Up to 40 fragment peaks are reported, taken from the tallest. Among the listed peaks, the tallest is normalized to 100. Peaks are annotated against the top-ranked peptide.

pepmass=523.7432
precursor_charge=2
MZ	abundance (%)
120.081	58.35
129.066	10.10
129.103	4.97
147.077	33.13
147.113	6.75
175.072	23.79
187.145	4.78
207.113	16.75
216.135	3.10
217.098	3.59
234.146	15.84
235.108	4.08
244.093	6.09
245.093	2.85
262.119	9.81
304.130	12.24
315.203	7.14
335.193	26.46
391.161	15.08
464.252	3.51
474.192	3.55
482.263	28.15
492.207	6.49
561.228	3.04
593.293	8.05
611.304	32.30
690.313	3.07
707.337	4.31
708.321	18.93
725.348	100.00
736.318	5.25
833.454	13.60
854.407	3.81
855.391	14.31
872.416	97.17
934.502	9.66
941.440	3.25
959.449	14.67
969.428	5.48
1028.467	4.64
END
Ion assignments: 147.113 y_1; 234.146 y_2; 335.193 y_3; 482.263 y_4; 611.304 y_5; 725.348 y_6; 872.416 y_7; 959.449 y_8; 175.072 b_2; 129.103 y_1-H2O; 216.135 y_2-H2O; 464.252 y_4-H2O; 593.293 y_5-H2O; 707.337 y_6-H2O; 708.321 y_6-NH3; 854.407 y_7-H2O; 855.391 y_7-NH3; 941.440 y_8-H2O; 304.130 b_3-H2O; 147.077 a_2; 207.113 internal-SF-CO; 217.098 internal-SF-H2O; 235.108 internal-SF; 244.093 internal-NE; 262.119 internal-FN; 391.161 internal-FNE; 492.207 internal-NEFT; 120.081 imm(F)
Call: SSFNEFTSK (high)
Formula: C46H67N11O17
Theoretical neutral mass: 1045.4716 Da
Precursor mass error: +0.2 ppm
Explained intensity: 89%
Bond coverage: 8 of 8
Organism: Trichoplusia ni
Precursor neutral mass: 1045.472 Da
Order not shown by the fragments: none

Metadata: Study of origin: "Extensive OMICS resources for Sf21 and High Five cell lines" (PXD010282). The study covers Spodoptera frugiperda and Trichoplusia ni. Experimental condition: strain: High Five; material: cells; extract: tryptic peptides, high pH reversed-phase prefractionated; method: MaxQuant Andromeda peak list, HCD FTMS. Cleavage enzyme: trypsin. Charge deconvolution was applied to those fragments whose charge was readable.